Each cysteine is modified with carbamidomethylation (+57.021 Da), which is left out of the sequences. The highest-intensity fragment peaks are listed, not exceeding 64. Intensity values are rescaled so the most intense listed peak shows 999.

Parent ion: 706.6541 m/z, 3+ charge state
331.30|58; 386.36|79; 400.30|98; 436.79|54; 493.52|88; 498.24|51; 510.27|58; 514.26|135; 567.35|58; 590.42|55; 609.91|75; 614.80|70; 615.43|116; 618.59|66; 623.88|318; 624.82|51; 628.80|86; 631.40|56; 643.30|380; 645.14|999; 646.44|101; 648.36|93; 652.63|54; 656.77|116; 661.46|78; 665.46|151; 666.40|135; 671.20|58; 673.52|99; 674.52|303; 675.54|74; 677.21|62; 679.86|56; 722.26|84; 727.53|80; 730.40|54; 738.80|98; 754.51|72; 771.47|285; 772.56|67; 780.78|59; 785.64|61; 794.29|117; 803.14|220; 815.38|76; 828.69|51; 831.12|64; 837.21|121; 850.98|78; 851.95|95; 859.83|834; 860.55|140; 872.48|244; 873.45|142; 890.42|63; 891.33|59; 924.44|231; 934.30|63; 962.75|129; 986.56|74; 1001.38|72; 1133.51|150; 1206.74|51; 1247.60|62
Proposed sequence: (+27.99)-WDM(+15.99)ADNEQVLTTEHEKK
P(correct): 35%
What each peak is: 436.79 (y7²⁺), 493.52 (y8²⁺), 567.35 (b9²⁺), 623.88 (b10²⁺), 645.14 (b5-H2O), 665.46 (b11-H2O²⁺), 674.52 (b11²⁺), 754.51 (y6-NH3), 771.47 (y6), 772.56 (y6 isotope), 872.48 (y7), 873.45 (y7 isotope), 986.56 (b16²⁺), 1133.51 (b9)

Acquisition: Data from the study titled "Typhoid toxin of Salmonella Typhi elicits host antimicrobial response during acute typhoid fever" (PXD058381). The sample analysed here came from Homo sapiens. Plasma proteomics of human participants challenged with wild-type toxigenic or toxin-negative Salmonella Typhi, compared with uninfected baseline samples. The study asks which host proteins are released in response to typhoid toxin during bacteraemia. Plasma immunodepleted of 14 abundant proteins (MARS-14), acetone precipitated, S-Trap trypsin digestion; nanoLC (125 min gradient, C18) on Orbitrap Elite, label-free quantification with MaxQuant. The sample: material: blood plasma, immunodepleted of 14 abundant proteins. Enzyme: trypsin. Spectra were recorded on LTQ Orbitrap Elite using CID fragmentation. Fragments were measured at unit resolution, so match them within 0.5 m/z.